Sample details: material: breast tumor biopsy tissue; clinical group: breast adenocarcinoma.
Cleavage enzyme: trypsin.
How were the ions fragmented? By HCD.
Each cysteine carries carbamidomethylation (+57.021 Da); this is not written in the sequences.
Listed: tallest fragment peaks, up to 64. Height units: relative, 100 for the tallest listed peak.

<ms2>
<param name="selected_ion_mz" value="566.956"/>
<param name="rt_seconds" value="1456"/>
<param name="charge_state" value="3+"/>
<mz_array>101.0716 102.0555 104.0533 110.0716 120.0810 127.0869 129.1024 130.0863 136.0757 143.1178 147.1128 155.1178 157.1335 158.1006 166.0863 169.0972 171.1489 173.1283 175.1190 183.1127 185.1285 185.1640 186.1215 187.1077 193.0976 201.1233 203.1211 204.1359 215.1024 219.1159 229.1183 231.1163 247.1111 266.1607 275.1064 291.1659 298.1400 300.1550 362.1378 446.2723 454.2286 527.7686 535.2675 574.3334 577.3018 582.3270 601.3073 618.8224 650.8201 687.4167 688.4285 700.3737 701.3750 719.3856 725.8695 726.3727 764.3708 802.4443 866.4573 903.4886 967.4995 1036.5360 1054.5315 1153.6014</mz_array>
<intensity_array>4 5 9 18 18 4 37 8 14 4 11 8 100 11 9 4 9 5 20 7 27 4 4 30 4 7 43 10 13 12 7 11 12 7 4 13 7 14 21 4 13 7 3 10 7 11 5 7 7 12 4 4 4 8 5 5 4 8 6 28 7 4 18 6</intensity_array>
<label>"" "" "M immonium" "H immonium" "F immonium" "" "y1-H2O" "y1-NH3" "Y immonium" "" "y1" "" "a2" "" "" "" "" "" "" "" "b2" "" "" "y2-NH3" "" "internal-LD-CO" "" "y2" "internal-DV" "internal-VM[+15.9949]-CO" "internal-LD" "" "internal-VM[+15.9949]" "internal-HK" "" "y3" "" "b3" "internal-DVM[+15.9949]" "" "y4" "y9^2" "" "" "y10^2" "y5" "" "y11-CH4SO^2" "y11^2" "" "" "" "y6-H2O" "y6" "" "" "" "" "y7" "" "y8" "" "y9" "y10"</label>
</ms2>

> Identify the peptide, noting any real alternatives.
ALDVM[+15.9949]VSTFHKYSGK (99%)

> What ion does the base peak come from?
The annotation at m/z 157.1335 is a2, which stands for the first 2 residues (AL), charge 1+, minus CO.

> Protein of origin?
Protein S100-A4 (S100A4, P26447), residues 8 to 22.

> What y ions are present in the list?
y1, y2, y3, y4, y5, y6, y7, y8, y9, y10 and y11.